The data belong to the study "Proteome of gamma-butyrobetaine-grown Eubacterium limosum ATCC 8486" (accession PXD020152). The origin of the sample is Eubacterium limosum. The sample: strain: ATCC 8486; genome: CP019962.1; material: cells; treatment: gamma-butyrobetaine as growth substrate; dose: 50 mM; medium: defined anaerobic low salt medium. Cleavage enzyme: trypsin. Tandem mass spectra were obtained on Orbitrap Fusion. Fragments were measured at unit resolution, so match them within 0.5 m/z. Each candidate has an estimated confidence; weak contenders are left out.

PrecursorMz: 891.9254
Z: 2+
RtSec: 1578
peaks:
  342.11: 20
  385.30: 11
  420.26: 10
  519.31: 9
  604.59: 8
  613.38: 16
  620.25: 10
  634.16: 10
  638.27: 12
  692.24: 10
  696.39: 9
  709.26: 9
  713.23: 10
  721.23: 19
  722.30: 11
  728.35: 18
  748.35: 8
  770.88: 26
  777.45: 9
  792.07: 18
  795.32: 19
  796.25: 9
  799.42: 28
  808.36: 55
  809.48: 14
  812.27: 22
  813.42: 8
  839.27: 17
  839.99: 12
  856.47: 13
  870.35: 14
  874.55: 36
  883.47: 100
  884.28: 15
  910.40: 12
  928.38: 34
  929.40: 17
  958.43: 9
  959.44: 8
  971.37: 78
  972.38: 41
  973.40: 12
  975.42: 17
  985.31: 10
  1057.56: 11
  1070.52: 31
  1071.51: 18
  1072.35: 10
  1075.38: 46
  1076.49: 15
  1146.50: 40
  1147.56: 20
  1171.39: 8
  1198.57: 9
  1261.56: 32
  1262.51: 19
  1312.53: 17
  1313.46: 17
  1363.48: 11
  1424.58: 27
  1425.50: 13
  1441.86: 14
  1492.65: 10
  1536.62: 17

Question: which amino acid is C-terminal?
K = lysine.

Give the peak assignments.
y4 at 420.26, y5 at 519.31, y6 at 634.16, y7 at 721.23, y8 at 808.36, y9 at 971.37, y10 at 1070.52, y11 at 1198.57, y12 at 1312.53, y14++ at 770.88, b3 at 342.11, b6 at 713.23, b7 at 812.27, b8 at 975.42, b12 at 1363.48, b13 at 1492.65, y13-NH3 at 1424.58, b7-NH3 at 795.32, b8-NH3 at 958.43, y7 isotope at 722.30, b7-NH3 isotope at 796.25, y8 isotope at 809.48, b7 isotope at 813.42, y9 isotope at 972.38, y10 isotope at 1071.51, y12 isotope at 1313.46, y13-NH3 isotope at 1425.50

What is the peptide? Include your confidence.
LEVENQVYSSDVESGK
Assignment confidence: 99%

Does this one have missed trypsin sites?
There are none.

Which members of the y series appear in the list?
y4, y5, y6, y7, y8, y9, y10, y11, y12 and y14.

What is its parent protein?
non-specific serine/threonine protein kinase (B2M23_10050, A0AAC9W348), residues 382 to 397 (not unique: other genes encoding it, 2).